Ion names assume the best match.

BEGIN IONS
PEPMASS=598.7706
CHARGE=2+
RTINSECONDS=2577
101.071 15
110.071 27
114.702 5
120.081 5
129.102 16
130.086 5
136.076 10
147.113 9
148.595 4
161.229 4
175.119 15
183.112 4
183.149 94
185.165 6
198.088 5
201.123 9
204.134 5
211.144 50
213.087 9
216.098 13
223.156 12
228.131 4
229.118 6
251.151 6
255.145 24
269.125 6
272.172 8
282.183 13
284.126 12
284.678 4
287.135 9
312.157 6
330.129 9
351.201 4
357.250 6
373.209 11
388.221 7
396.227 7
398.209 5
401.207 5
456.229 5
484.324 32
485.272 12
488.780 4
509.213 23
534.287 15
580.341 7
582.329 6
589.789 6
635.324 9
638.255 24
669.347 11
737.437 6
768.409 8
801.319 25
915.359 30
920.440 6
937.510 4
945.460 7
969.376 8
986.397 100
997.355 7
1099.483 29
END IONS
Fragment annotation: {"y1 +R": 175.119, "y4 +SC[+57.0215]S": 509.213, "y5 +E": 638.255, "y6 +Y": 801.319, "y7 +N": 915.359, "y8 +A": 986.397, "y9 +L": 1099.483, "b2 +PL": 211.144, "b3 +A": 282.183, "b4 +N": 396.227, "y8-NH3": 969.376, "a2": 183.149, "immonium Y": 136.076}
Match: PLANYESC[+57.0215]SR
Confidence: 99%
Competing matches: none
Modified residues: carbamidomethylation on C8; Elemental formula: C49H77N15O18S; Theoretical neutral mass: 1195.5292 Da; Matched intensity: 50%; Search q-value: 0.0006; Measured neutral mass: 1195.527 Da; Peptide ends: one end was not made by the enzyme; Order not shown by the fragments: S7-S9

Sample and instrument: The proteins were cleaved with trypsin. These are HCD spectra.